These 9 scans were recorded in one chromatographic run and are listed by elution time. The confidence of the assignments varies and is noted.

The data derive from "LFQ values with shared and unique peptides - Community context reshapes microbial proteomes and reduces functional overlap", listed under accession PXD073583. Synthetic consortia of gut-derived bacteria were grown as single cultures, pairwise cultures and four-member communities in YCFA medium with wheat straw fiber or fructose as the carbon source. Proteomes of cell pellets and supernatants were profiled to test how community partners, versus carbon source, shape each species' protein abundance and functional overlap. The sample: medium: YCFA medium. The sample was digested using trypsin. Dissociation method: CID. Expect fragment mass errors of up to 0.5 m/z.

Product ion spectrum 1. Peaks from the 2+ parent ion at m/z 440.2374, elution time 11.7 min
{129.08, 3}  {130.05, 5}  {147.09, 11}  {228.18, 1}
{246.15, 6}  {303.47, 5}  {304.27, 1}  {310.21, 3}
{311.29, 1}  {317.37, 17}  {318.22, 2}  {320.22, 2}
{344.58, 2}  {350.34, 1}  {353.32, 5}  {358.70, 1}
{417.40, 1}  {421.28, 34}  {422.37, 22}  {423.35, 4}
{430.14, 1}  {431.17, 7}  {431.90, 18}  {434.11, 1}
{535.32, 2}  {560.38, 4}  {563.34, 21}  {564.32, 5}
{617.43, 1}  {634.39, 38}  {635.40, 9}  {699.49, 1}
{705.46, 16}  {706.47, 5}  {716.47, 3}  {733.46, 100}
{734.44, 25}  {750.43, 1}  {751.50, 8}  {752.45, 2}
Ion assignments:
mz,ion
147.09,y1 +K
246.15,y2 +V
317.37,y3 +A
560.38,y5 +NE
563.34,b4
634.39,b5 +A
733.46,b6 +V
129.08,y1-H2O
705.46,a6
564.32,b4 13C
635.40,b5 13C
734.44,b6 13C
Interpretation: YRNEAVK, high
Modified residues: none
Formula: C38H62N12O12
Precursor error: -0.9 ppm
Protein: Uncharacterized protein (SAMN02745229_00279, A0A1M5QDV0)

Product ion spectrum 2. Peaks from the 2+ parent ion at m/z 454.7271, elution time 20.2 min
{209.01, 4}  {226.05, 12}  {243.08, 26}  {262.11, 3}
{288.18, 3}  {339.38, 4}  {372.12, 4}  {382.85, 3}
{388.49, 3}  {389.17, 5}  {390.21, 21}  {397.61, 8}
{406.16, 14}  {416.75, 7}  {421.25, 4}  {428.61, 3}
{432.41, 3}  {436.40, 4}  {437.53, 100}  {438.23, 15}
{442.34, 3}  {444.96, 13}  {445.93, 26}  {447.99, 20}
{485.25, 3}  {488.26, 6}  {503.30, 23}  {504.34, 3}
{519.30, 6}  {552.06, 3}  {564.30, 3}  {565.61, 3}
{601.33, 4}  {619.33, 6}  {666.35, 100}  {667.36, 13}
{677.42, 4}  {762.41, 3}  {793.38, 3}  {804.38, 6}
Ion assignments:
mz,ion
262.11,y2 +DK
390.21,y4 +GA
503.30,y5 +I
666.35,y6 +Y
243.08,b2 +NQ
406.16,b3 +Y
519.30,b4 +I
762.41,b7 +GAD
372.12,y4-H2O
485.25,y5-H2O
226.05,b2-NH3
389.17,b3-NH3
619.33,a6
445.93,precursor-H2O++
504.34,y5 13C
667.36,y6 13C
Interpretation: NQYIGADK, high
Modified residues: none
Formula: C39H61N11O14
Precursor error: -0.3 ppm
Protein: Aconitate hydratase (SAMN02745229_03088, A0A1M6B4F6)

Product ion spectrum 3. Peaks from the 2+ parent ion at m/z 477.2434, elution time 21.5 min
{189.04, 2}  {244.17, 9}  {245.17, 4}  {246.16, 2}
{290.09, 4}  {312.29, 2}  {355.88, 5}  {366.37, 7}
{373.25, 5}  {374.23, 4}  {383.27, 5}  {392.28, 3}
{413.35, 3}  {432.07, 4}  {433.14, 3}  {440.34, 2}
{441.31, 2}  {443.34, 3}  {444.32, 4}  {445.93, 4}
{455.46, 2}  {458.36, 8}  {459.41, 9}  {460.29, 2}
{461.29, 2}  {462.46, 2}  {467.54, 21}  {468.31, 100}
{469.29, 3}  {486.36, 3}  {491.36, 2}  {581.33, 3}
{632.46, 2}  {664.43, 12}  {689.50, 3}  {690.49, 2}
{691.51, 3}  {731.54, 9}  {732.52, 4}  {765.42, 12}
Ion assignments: none
Interpretation: none found

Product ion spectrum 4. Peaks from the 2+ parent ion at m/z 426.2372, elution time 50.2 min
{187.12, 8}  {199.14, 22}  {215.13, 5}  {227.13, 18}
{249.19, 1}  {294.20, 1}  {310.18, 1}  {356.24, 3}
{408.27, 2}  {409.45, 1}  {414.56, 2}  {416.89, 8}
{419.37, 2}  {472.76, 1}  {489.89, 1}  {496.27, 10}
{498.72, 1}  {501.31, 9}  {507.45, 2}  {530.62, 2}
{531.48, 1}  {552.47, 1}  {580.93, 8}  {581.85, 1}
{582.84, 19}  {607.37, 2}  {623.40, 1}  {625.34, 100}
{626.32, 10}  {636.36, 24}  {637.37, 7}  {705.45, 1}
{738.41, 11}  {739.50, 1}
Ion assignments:
mz,ion
294.20,y2 +FK
496.27,y4 +MA
625.34,y5 +E
738.41,y6 +L
227.13,b2 +LL
356.24,b3 +E
607.37,y5-H2O
199.14,a2
626.32,y5 13C
739.50,y6 13C
Interpretation: LLEMAFK, high
Modified residues: none
Formula: C40H66N8O10S
Precursor error: -2.8 ppm
Protein: O-antigen ligase (SAMN02745229_02027, A0A1M5Z7Q9)

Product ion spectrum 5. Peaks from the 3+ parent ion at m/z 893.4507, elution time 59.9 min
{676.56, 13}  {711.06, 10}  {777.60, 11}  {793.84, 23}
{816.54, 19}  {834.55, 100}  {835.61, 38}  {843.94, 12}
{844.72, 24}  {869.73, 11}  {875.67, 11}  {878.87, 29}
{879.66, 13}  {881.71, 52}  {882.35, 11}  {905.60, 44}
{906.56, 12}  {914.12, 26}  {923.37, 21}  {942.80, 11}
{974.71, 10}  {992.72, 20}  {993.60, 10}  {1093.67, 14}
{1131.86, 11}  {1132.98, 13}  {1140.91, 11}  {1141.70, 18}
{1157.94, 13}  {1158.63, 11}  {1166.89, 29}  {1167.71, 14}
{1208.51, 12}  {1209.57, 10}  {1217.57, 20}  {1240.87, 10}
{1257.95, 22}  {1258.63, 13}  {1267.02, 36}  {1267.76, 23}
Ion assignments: none
Interpretation: no confident match

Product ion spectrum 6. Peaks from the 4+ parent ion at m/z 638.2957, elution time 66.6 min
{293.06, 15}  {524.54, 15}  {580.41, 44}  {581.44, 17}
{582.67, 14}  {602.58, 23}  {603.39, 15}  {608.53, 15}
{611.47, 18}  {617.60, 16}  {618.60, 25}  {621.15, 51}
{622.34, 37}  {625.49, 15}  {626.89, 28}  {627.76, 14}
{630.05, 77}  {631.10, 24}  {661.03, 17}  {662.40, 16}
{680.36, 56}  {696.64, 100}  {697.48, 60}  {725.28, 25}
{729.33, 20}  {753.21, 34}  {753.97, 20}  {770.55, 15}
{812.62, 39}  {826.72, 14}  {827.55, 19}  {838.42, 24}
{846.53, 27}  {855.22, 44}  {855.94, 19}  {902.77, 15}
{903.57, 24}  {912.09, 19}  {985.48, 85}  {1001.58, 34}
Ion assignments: none
Interpretation: no confident match

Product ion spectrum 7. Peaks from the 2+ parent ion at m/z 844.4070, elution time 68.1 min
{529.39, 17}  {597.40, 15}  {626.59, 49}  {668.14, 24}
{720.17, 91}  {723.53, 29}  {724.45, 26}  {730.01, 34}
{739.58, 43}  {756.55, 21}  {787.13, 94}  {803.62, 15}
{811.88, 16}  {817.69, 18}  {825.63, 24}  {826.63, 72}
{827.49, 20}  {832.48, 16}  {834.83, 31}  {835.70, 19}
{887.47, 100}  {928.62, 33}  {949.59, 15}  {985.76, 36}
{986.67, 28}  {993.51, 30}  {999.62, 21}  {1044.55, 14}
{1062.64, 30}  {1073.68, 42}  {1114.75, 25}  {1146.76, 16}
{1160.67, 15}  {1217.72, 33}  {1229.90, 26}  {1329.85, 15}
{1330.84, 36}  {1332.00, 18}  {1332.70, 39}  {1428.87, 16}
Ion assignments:
mz,ion
724.45,y6
887.47,y7 +Y
1073.68,y9 +SV
1160.67,y10 +S
1217.72,y11 +G
1332.70,y12 +D
723.53,y13++ +I
597.40,b6-H2O
Interpretation: ELIDGSSVYDFDVTK, very high
Modified residues: none
Formula: C75H114N16O28
Precursor error: +0.4 ppm
Protein: Arginine/lysine/ornithine decarboxylase (SAMN02745229_00756, A0A1M5UVA0)

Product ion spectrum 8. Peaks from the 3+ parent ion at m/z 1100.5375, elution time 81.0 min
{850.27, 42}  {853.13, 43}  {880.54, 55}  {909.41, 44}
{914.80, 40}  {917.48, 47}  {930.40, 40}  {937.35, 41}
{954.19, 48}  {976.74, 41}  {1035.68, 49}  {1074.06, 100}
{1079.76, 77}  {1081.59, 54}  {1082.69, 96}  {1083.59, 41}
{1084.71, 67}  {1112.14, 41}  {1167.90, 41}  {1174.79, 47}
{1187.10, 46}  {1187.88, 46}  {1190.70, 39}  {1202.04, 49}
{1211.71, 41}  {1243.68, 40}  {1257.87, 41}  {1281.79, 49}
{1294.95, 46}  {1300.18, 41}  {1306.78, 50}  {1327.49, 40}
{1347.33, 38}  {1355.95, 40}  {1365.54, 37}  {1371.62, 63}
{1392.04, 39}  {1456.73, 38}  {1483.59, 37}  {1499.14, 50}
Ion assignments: none
Interpretation: unassigned

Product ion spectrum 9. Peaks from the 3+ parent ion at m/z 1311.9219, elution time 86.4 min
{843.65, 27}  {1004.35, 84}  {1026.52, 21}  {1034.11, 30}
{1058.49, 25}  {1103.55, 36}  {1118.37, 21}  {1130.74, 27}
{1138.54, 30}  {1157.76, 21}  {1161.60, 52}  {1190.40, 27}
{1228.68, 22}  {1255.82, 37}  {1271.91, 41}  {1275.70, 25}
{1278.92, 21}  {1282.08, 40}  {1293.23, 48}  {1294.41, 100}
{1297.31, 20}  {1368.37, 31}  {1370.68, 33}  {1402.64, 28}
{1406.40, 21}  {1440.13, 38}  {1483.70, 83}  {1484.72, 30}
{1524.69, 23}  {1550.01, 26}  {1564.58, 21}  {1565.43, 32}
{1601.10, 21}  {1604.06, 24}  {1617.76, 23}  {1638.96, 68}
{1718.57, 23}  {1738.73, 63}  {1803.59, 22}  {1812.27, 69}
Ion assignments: none
Interpretation: none found